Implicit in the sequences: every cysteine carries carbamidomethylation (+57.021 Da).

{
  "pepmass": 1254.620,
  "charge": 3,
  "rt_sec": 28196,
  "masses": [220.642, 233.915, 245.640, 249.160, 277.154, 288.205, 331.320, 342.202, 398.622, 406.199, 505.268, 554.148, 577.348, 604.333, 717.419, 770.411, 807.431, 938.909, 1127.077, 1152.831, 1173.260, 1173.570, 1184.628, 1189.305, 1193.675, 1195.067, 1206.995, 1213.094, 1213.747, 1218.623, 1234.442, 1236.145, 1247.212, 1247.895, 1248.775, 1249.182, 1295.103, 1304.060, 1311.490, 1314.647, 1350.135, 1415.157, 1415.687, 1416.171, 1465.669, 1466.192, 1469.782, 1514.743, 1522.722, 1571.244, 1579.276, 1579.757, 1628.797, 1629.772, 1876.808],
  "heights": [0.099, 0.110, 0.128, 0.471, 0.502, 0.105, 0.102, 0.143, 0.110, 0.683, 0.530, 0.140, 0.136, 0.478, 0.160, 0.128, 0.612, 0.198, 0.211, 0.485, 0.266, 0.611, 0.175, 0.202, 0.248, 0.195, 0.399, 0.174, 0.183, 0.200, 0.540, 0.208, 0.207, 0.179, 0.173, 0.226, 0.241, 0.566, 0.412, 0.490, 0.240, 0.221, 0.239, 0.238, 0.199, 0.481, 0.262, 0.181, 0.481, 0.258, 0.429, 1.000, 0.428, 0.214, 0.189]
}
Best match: YLEVVLNTLQQASQAQVDKSDYDMVDYLNELR isolated at M+1, moderate / YLEVVLNTLQQ[+0.9840]ASQAQVDKSDYDMVDYLNELR, very low
The extra dalton could be deamidation or an isotope peak.
From protein: Importin subunit beta-1 (KPNB1, Q14974) | Taxon: Homo sapiens | Neutral mass: 3760.838 Da (M+1 peak)
Interpreted peaks (first sequence): 288.205 y2, 807.431 y6, 1195.067 y20^2, 1415.157 y24^2, 1465.669 y25^2, 1522.722 y26^2, 1579.276 y27^2, 1628.797 y28^2, 277.154 b2, 406.199 b3, 505.268 b4, 604.333 b5, 717.419 b6, 1350.135 y23-NH3^2, 249.160 a2, 342.202 int(LEV)

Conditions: The origin of the sample is Homo sapiens. Recorded for this sample: material: cell lysate tryptic digest; method: 1D RP UHPLC-MS/MS, 480 min gradient. Proteolytic enzyme: trypsin. Acquired with HCD fragmentation.